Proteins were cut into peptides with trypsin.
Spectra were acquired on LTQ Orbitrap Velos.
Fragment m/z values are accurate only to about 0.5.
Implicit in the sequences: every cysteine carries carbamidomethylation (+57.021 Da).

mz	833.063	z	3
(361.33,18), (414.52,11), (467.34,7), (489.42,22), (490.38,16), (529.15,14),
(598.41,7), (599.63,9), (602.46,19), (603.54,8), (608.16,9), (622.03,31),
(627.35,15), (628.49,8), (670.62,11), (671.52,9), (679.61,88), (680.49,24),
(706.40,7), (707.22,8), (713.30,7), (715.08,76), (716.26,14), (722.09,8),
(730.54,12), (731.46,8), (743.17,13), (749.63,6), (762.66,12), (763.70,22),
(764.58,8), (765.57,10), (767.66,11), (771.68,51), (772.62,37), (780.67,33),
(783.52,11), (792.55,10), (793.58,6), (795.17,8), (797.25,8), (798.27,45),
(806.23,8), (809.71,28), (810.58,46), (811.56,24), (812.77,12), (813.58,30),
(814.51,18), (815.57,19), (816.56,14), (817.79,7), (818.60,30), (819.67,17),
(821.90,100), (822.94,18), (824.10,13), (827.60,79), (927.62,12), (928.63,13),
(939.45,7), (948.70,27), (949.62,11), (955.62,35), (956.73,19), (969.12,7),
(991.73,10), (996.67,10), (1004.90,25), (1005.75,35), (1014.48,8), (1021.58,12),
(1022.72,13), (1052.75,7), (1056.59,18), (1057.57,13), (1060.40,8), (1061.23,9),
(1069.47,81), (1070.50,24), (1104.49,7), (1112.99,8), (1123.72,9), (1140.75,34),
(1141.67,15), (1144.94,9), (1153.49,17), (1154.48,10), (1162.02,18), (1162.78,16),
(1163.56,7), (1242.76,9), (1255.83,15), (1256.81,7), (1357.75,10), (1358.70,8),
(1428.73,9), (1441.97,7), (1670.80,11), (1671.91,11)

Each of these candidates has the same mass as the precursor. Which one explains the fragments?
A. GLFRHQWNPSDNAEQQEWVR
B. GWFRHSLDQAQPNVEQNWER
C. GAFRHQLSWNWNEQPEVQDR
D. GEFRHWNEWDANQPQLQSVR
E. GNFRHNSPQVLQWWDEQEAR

Answer: D (GEFRHWNEWDANQPQLQSVR).

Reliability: 99%
Ion assignments: 361.33 is y3 | 489.42 is y4 | 602.46 is y5 | 730.54 is y6 | 827.60 is y7 | 414.52 is y7++ | 955.62 is y8 | 1140.75 is y10 | 1255.83 is y11 | 1441.97 is y12 | 627.35 is b5 | 813.58 is b6 | 927.62 is b7 | 1056.59 is b8 | 1242.76 is b9 | 622.03 is b9++ | 1357.75 is b10 | 679.61 is b10++ | 1428.73 is b11 | 715.08 is b11++ | 1670.80 is b13 | 948.70 is b15++ | 1069.47 is b17++ | 1162.02 is b19++ | 810.58 is y7-NH3 | 1052.75 is y9-NH3 | 1123.72 is y10-NH3 | 939.45 is b15-H2O++ | 1004.90 is y16++ or b16++ | 603.54 is y5 M+1 | 811.56 is y7-NH3 M+1 | 814.51 is b6 M+1 | 956.73 is y8 M+1 | 1057.57 is b8 M+1 | 1141.67 is y10 M+1 | 1256.81 is y11 M+1 | 1358.70 is b10 M+1 | 1671.91 is b13 M+1